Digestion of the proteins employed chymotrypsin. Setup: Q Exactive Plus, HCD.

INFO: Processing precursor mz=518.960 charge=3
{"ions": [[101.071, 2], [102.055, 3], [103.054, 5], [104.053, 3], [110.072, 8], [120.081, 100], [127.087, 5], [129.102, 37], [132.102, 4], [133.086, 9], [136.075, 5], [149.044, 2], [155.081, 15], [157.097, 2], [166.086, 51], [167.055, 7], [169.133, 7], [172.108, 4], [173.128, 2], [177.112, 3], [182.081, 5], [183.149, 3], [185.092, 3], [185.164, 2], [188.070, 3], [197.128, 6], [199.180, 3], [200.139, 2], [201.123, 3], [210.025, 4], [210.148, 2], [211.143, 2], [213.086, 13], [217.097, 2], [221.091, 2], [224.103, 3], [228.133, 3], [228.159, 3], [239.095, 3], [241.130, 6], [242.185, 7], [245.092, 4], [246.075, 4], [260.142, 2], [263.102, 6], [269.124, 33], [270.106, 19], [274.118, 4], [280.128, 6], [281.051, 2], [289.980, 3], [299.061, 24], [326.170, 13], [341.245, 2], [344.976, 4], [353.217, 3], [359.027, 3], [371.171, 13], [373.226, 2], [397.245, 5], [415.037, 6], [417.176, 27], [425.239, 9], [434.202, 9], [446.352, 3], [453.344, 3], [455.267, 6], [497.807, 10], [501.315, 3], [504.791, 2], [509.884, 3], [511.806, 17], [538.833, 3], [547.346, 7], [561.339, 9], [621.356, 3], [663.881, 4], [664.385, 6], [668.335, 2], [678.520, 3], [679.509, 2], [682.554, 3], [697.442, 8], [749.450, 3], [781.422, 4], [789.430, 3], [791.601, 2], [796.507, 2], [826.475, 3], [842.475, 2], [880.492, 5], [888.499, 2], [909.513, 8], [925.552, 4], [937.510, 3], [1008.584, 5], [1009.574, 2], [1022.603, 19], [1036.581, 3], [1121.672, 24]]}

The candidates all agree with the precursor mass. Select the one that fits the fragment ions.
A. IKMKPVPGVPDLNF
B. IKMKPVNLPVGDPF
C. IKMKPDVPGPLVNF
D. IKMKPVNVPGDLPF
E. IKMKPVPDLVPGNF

Selected: E, IKMKPVPDLVPGNF. Matched b and y ions: 6 for A, 5 for B, 8 for C, 5 for D and 13 for E.

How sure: 99%
Assignments:
104.053	M immonium
120.081	F immonium
127.087	int PG-CO
155.081	int PG
166.086	y1
169.133	int PV-CO
185.092	int PD-CO
197.128	int PV
213.086	int PD
242.185	b2
260.142	int KM
263.102	y2-NH3
269.124	int PGN
280.128	y2
326.170	int PDL
373.226	b3
417.176	y4-NH3
425.239	int VPDL
434.202	y4
455.267	b8++
501.315	b4
511.806	b9++
561.339	b10++
621.356	int PVPDLV
697.442	b6
909.513	b8
1022.603	b9
1121.672	b10